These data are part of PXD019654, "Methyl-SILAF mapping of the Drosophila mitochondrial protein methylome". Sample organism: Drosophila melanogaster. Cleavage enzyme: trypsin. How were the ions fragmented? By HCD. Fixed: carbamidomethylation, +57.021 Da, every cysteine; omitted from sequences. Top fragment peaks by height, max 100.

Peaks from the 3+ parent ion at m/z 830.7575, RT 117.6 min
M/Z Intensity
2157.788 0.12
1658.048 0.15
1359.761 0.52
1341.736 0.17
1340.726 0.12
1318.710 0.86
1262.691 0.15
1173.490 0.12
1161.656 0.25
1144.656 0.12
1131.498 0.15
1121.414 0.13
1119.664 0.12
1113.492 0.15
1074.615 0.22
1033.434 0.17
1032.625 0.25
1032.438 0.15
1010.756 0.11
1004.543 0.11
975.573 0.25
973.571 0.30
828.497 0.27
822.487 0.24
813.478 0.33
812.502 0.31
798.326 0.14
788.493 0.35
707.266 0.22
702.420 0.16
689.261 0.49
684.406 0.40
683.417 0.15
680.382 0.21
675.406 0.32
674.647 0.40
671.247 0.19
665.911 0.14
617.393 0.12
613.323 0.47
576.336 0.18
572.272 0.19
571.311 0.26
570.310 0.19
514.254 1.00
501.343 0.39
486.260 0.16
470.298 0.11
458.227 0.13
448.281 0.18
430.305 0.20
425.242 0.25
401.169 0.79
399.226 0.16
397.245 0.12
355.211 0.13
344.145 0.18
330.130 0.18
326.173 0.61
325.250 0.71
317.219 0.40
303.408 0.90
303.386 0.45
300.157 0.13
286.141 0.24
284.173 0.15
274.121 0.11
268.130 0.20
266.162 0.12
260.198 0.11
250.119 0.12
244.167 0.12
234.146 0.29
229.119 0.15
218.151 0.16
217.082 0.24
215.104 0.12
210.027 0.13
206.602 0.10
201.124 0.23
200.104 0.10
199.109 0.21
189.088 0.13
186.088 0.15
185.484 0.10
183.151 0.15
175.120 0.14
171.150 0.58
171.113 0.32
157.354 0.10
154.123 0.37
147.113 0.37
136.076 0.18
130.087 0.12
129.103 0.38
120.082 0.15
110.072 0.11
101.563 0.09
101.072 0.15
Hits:
  TDMGGSSAPLDVPTSTGQIVQTISK (99%)
PTMs: none; Calculated mass: 2489.2319 Da; Precursor error: +7.5 ppm; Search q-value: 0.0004; From protein: LD36273p (sni, Q9W3H4); Position in protein: 204-228; Observed mass: 2489.251 Da
Fragment matches: 101.07: imm. Q, 129.10: y1-H2O, 130.09: y1-NH3, 147.11: y1, 189.09: a2, 217.08: b2, 234.15: y2, 268.13: int. PTS-H2O, 286.14: int. PTS, 326.17: int. PLD, 425.24: int. PLDV, 448.28: y4, 572.27: int. PTSTGQ, 576.34: y5, 675.41: y6, 680.38: y13^2, 689.26: b8-H2O, 707.27: b8, 788.49: y7, 973.57: y9, 1032.44: b11, 1033.43: b11 13C, 1074.62: y10, 1113.49: b12-H2O, 1131.50: b12, 1161.66: y11, 1262.69: y12, 1341.74: y13-H2O, 1359.76: y13